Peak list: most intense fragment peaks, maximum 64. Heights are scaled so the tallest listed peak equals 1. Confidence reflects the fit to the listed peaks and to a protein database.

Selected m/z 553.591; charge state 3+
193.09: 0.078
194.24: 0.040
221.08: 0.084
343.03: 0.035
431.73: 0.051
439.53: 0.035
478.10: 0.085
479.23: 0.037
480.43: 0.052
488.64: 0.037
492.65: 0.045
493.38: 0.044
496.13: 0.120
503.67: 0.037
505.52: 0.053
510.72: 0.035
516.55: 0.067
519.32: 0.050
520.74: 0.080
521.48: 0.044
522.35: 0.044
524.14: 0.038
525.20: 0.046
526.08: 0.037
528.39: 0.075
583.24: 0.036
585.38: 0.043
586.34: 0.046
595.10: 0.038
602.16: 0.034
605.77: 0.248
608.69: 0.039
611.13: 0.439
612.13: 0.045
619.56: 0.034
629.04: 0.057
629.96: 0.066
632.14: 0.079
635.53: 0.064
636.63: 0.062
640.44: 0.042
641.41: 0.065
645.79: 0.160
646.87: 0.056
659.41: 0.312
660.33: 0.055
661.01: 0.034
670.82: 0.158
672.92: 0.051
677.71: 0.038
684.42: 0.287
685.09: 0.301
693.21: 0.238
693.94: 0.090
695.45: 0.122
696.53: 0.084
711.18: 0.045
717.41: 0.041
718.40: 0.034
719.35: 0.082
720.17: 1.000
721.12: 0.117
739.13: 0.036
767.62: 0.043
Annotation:
496.13	y8++
611.13	y10++ +ND
684.42	y11++ +F
720.17	y12++ +A
221.08	b2+ +GY
193.09	a2+
Sequence: GYAFNDEERITGMR, 90%
Mods: none
Chemical formula: C70H107N21O24S
Matched intensity: 33%
Bonds covered: 4 of 13
Stretches of unproven order: G1-Y2, N5-D6, E7-R14

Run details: The sample analysed here came from Haloferax volcanii. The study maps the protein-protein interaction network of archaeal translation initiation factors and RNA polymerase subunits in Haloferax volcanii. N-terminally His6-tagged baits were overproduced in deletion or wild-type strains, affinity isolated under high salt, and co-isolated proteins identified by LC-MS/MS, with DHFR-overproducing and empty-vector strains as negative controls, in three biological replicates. Conditions of this sample: material: cytoplasmic extract, nickel affinity eluate; extract: His6-tag co-affinity isolation, tryptic digest. Proteins were proteolysed with trypsin. Run on LTQ Orbitrap Velos, fragmented with CID. Fragment tolerance: 0.5 m/z.